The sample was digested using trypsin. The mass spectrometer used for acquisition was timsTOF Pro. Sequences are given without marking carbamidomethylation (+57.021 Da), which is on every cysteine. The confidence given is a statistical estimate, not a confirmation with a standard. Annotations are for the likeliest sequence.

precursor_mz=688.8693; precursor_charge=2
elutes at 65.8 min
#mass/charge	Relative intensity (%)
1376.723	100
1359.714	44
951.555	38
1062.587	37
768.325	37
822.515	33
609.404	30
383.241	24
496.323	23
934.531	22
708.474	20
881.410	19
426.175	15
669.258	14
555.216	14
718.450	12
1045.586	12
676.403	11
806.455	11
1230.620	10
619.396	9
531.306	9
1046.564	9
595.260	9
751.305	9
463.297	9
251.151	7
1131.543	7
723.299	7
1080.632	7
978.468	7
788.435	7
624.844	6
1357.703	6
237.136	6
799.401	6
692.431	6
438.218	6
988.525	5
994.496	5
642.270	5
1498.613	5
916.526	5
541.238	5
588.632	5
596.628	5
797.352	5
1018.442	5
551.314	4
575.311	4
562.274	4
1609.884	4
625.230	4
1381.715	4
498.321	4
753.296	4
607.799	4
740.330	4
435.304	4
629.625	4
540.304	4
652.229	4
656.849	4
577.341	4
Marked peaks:
y3 +HVK: 383.24
y4 +I: 496.32
y5 +L: 609.40
y6 +V: 708.47
y7 +N: 822.52
y8 +E: 951.56
y9++ +Q: 540.30
b3 +[Gln->pyro-Glu]-QWQ: 426.18
b4 +E: 555.22
b5 +N: 669.26
b6 +V: 768.33
b7 +L: 881.41
b8 +I: 994.50
b9 +H: 1131.54
b10 +V: 1230.62
y8-NH3: 934.53
y9-NH3: 1062.59
y9-H2O++: 531.31
y10-NH3++: 624.84
b5-NH3: 652.23
b6-NH3: 751.31
a6: 740.33
parent: 1376.72
internal-IH: 251.15
internal-VLIH: 463.30
What it could be:
* [Gln->pyro-Glu]-QWQENVLIHVK (high, 99%)
Formula: C64H97N17O17 | Calculated monoisotopic mass: 1375.7248 Da | Explained intensity: 65% | Residues the ladder does not order: Q1-W2